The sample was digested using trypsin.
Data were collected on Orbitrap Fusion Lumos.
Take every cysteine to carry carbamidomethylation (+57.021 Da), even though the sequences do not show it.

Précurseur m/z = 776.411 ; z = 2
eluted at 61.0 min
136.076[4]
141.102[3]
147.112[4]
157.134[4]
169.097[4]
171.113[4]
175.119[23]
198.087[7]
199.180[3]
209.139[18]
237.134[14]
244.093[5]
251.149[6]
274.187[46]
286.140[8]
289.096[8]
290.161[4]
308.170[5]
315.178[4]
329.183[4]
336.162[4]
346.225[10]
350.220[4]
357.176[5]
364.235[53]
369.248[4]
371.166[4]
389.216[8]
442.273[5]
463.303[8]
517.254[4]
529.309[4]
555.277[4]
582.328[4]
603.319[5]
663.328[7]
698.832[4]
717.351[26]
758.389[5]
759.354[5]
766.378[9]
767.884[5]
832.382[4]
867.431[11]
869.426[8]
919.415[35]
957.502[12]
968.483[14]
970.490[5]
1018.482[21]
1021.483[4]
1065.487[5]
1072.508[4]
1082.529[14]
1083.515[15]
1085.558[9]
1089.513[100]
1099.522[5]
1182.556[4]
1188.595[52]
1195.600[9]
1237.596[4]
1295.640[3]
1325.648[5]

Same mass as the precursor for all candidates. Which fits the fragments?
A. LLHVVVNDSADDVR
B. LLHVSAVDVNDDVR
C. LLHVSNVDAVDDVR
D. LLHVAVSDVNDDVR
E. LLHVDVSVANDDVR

The answer is D. Matched b and y ions: 9 for A, 11 for B, 10 for C, 13 for D and 9 for E.

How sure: 99%
Assignments:
m/z 171.11: int. VA
m/z 175.12: y1
m/z 199.18: a2
m/z 209.14: int. HV-CO
m/z 237.13: int. HV
m/z 251.15: int. LH
m/z 274.19: y2
m/z 308.17: int. HVA
m/z 346.23: b3-H2O
m/z 350.22: int. LHV
m/z 364.24: b3
m/z 389.22: y3
m/z 463.30: b4
m/z 663.33: y12^2
m/z 717.35: y6
m/z 832.38: y7
m/z 919.42: y8
m/z 1018.48: y9
m/z 1089.51: y10
m/z 1188.60: y11
m/z 1325.65: y12